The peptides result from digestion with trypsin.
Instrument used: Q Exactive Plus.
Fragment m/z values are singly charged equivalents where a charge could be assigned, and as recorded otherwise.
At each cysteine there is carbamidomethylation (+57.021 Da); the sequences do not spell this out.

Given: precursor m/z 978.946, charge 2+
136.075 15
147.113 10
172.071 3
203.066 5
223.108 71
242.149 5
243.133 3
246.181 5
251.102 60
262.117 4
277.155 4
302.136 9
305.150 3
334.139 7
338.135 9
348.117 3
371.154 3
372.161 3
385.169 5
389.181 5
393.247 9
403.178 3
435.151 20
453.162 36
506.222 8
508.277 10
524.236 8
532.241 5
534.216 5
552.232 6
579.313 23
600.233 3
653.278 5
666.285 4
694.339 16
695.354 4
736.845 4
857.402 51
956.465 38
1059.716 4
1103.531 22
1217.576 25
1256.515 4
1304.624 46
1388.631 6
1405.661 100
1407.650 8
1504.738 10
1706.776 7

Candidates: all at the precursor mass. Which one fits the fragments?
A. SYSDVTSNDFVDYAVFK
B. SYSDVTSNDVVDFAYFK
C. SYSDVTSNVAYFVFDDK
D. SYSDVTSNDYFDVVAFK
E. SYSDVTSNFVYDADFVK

E, peptide SYSDVTSNFVYDADFVK. Matched ions (b and y): 13 for A, 12 for B, 13 for C, 12 for D and 19 for E.

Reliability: 99%
Ions assigned:
136.08  Y immonium
147.11  y1
203.07  internal SD
223.11  a2
246.18  y2
251.10  b2
262.12  internal NF
302.14  internal SDV
334.14  internal ADF
338.14  b3
393.25  y3
435.15  b4-H2O
453.16  b4
508.28  y4
524.24  a5
534.22  b5-H2O
552.23  b5
579.31  y5
653.28  b6
694.34  y6
857.40  y7
956.47  y8
1103.53  y9
1217.58  y10
1304.62  y11
1388.63  y12-NH3
1405.66  y12
1504.74  y13
1706.78  y15